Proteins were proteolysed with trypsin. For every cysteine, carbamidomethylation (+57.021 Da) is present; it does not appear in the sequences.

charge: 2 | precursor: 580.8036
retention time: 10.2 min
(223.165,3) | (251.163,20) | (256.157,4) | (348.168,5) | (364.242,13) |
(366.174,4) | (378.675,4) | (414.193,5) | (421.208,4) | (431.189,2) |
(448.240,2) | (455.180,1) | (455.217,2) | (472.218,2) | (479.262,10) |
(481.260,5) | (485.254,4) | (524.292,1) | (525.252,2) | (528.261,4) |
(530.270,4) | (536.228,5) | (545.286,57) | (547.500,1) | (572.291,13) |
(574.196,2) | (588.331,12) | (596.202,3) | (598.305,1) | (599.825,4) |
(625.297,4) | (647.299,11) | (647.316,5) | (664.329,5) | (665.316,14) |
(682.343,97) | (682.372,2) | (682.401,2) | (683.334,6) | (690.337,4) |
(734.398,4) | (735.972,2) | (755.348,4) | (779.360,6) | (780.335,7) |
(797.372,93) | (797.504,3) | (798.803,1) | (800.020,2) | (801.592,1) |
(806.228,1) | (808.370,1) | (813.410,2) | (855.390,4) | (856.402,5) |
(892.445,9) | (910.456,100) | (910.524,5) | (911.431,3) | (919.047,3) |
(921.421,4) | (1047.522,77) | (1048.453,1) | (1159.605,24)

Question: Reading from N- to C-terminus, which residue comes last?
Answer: R, that is, arginine.

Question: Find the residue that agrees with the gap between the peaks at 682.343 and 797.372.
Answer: The separation is 115.029, consistent with aspartate (D) at residue mass 115.027.

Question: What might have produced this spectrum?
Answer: {"IHIDHPWSR": "99%"}

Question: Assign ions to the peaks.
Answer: y7 910.456 | y5 682.343 | y6 797.372 | y8 1047.522 | y4 545.286 | y5-NH3 665.316 | parent-NH3^2 572.291 | b4 479.262 | y7-H2O 892.445 | y6-H2O 779.360 | internal DHPW 536.228 | y5-H2O 664.329 | y4-NH3 528.261 | b5-H2O 598.305

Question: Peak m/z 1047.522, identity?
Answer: Ion y8 is the peak at m/z 1047.522: the last 8 residues (HIDHPWSR), charge 1+.